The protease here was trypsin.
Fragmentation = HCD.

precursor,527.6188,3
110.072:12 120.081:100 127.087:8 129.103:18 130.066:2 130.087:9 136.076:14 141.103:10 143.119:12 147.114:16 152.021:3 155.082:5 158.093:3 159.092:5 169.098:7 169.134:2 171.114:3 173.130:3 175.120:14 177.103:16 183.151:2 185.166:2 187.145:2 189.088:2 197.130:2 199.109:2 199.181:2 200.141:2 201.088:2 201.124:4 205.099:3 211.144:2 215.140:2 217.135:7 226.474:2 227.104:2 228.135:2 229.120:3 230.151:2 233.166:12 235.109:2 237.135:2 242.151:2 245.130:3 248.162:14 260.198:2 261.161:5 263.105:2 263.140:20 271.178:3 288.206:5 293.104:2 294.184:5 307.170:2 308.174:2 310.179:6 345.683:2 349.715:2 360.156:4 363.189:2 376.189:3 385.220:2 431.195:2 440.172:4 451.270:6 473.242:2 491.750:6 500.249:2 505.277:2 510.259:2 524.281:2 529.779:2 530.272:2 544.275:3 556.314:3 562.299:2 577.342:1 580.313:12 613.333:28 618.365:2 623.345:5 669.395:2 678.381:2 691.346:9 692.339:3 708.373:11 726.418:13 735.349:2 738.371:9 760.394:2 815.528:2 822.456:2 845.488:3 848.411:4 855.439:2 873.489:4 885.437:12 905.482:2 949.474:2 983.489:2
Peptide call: IDRLDIFQEYIR, 0.50; or LDRLDIFQEYIR, 0.50
The I/L forms fit the peaks equally well.
Peak annotations for the first candidate: 175.12 = y1, 288.21 = y2, 451.27 = y3, 580.31 = y4, 708.37 = y5, 855.44 = y6, 229.12 = b2, 385.22 = b3, 613.33 = b5, 307.17 = b5^2, 726.42 = b6, 873.49 = b7, 158.09 = y1-NH3, 271.18 = y2-NH3, 562.30 = y4-H2O, 691.35 = y5-NH3, 345.68 = y5-H2O^2, 201.12 = a2, 845.49 = a7, 233.17 = int IF-CO, 261.16 = int IF, 376.19 = int DIF, 500.25 = int DRLD, 120.08 = Imm-F, 136.08 = Imm-Y